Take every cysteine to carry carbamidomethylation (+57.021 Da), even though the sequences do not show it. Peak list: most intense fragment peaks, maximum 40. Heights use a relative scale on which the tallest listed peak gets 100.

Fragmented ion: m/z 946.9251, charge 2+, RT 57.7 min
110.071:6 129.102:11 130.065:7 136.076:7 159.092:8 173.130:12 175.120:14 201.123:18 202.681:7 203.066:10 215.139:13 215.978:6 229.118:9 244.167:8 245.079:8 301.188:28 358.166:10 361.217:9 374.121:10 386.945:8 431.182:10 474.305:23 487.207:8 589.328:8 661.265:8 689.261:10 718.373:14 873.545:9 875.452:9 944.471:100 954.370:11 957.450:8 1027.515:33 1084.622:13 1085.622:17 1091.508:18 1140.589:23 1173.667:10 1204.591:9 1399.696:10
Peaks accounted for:
  944.471 y8
  1027.515 y9-CH4SO
  1140.589 y10-CH4SO
  474.305 y4
  201.123 int(DL-CO)
  1091.508 y9
  175.120 y1
  718.373 y6
  689.261 b6
  374.121 int(DEE)
  431.182 b4
  203.066 b2
  1204.591 y10
  361.217 y3
  229.118 int(DL)
  487.207 int(LDEE)
  589.328 y5
  245.079 int(DE)
  661.265 a6
Peptide: SDLDEEIM(ox)PEEDIVSR (confidence 0.99)
Mods: oxidation on M8
Matched intensity: 61%
Bond coverage: 10 of 15
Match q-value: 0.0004
Protein: Complement C3 (C3, A0A6J2C6Z1)
Protein's organism: Zalophus californianus
Measured neutral mass: 1891.836 Da
Residues whose order the peaks leave open: S1-D2, L3-D4, P9-E10, V14-S15

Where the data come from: The sample was obtained from Zalophus californianus. Re-analysis of undepleted plasma from California sea lions with or without chronic domoic acid toxicosis, to find candidate protein markers of the disease. 31 plasma samples (14 with toxicosis, 17 without) were analysed in randomized order by label-free shotgun proteomics, with a pooled sample as technical replicate. Recorded for this sample: material: plasma, undepleted. Digested with trypsin. The mass spectrometer used for acquisition was Orbitrap Fusion Lumos.